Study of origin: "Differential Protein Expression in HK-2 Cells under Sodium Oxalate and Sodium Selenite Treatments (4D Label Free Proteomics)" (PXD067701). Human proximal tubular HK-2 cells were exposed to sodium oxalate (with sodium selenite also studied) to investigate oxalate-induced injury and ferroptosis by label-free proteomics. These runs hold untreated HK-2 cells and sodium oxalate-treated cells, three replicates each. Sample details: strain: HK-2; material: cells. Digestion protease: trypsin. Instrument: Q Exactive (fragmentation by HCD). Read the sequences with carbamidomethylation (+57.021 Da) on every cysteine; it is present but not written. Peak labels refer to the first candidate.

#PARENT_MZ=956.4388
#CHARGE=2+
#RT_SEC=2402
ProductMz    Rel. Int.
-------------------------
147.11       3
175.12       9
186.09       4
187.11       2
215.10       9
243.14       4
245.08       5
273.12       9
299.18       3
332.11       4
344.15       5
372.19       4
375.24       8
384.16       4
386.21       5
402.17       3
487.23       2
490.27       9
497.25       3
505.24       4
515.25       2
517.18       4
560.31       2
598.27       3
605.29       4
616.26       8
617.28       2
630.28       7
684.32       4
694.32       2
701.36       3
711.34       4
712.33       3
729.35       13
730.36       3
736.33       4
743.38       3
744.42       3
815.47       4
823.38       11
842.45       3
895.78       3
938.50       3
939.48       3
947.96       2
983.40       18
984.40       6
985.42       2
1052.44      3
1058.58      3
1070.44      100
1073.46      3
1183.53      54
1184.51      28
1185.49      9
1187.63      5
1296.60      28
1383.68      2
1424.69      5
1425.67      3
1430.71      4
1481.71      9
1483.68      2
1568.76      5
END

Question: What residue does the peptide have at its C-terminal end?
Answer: The residue is arginine (R).

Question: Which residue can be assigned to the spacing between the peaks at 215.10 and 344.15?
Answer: Spacing 129.05 -> glutamate (E), residue mass 129.04.

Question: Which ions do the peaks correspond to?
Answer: 175.12 [y1 +R]; 375.24 [y3 +TV]; 490.27 [y4 +D]; 605.29 [y5 +D]; 736.33 [y6 +M]; 823.38 [y7 +S]; 983.40 [y8 +C]; 1070.44 [y9 +S]; 1183.53 [y10 +I]; 1296.60 [y11 +L]; 1424.69 [y12 +Q]; 1481.71 [y13 +G]; 215.10 [b2 +VD]; 344.15 [b3 +E]; 616.26 [b6 +SGQ]; 729.35 [b7 +L]; 842.45 [b8 +I]; 1052.44 [y9-18]; 711.34 [b7-18]; 712.33 [b7-17]; 187.11 [a2]; 245.08 [int DE]; 273.12 [int SGQ]; 332.11 [int DES]; 386.21 [int SGQL]

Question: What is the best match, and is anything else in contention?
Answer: VDESGQLISCSMDDTVR
Estimated probability: 99%
Could also be: none found